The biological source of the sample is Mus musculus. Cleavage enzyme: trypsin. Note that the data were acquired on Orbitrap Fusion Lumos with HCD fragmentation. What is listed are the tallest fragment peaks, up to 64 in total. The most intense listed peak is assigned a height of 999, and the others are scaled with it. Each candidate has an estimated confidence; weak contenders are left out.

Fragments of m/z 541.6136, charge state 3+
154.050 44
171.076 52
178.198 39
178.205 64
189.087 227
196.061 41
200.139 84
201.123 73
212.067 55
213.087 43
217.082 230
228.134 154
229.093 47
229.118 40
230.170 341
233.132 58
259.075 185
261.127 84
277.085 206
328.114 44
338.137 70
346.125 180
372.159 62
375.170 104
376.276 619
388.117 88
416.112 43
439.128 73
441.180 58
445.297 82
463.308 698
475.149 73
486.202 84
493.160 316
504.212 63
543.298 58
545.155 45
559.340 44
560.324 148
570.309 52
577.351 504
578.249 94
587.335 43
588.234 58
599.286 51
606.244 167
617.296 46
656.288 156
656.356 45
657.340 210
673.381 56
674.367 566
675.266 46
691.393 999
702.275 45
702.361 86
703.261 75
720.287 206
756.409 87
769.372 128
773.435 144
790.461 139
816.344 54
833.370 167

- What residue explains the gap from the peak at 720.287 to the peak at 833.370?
  The observed gap, 113.083, agrees with the residue mass of leucine or isoleucine (L/I), 113.084.

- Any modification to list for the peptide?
  Yes. To report: oxidation on M4 and a TMT 6/10/11-plex tag on K12.

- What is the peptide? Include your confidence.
  #1 SEEM[Oxidation]LNIVNNSK[TMT6plex], probability 99%

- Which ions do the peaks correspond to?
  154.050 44 ?
171.076 52 ?
178.198 39 ?
178.205 64 ?
189.087 227 a2
196.061 41 ?
200.139 84 internal-LN-CO
201.123 73 ?
212.067 55 ?
213.087 43 ?
217.082 230 b2
228.134 154 internal-LN
229.093 47 internal-NN
229.118 40 ?
230.170 341 cleaved tag
233.132 58 internal-M[Oxidation]L-CO
259.075 185 internal-EM[Oxidation]-H2O
261.127 84 internal-M[Oxidation]L
277.085 206 internal-EM[Oxidation]
328.114 44 b3-H2O
338.137 70 ?
346.125 180 b3
372.159 62 ?
375.170 104 internal-M[Oxidation]LN
376.276 619 y1
388.117 88 ?
416.112 43 ?
439.128 73 ?
441.180 58 ?
445.297 82 y2-H2O
463.308 698 y2
475.149 73 b4-H2O
486.202 84 ?
493.160 316 b4
504.212 63 internal-EM[Oxidation]LN
543.298 58 ?
545.155 45 ?
559.340 44 y3-H2O
560.324 148 y3-NH3
570.309 52 ?
577.351 504 y3
578.249 94 a5
587.335 43 ?
588.234 58 b5-H2O
599.286 51 ?
606.244 167 b5
617.296 46 ?
656.288 156 b6-CH4SO
656.356 45 ?
657.340 210 ?
673.381 56 y4-H2O
674.367 566 y4-NH3
675.266 46 ?
691.393 999 y4
702.275 45 b6-H2O
702.361 86 ?
703.261 75 b6-NH3
720.287 206 b6
756.409 87 ?
769.372 128 b7-CH4SO
773.435 144 y5-NH3
790.461 139 y5
816.344 54 b7-NH3
833.370 167 b7

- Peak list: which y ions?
  y1, y2, y3, y4 and y5.

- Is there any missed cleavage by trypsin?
  It has none.